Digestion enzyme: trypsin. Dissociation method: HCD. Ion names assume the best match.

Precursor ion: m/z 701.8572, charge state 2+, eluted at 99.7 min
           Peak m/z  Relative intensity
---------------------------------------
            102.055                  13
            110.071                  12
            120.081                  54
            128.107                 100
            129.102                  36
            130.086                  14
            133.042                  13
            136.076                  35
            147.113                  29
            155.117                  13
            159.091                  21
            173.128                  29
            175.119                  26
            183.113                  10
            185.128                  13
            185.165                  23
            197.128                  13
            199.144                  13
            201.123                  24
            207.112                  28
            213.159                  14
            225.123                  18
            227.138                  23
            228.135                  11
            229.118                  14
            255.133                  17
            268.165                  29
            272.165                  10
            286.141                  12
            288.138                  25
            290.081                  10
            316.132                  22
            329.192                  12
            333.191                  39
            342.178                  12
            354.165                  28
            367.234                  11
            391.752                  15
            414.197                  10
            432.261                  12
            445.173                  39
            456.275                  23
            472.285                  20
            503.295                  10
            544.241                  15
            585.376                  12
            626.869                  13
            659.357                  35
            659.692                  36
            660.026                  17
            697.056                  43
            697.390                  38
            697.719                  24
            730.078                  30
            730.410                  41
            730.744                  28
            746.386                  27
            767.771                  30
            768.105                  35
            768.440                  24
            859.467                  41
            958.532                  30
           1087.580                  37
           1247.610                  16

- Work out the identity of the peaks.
  128.107: a1
859.467: y7
333.191: y2
445.173: b3
1087.580: y9
129.102: y1-18
958.532: y8
147.113: y1
746.386: y6
288.138: a2
316.132: b2
159.091: imm W
1247.610: y10
544.241: b4
130.086: y1-17
102.055: imm E
133.042: imm C(cam)
432.261: y3
414.197: internal-NEAV
503.295: y4

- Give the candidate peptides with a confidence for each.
  [Acetyl]-IC[Carbamidomethyl]EVINEAVWK
Chance of being right: 0.90

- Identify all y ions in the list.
  y1, y2, y3, y4, y6, y7, y8, y9 and y10.

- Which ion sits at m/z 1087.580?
  m/z: 1087.580 | Ion: y9 | Description: the last 9 residues (EVINEAVWK), charge 1+

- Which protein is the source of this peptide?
  Tripeptidyl-peptidase 2 (Tpp2, Q64514), residues 341 to 351.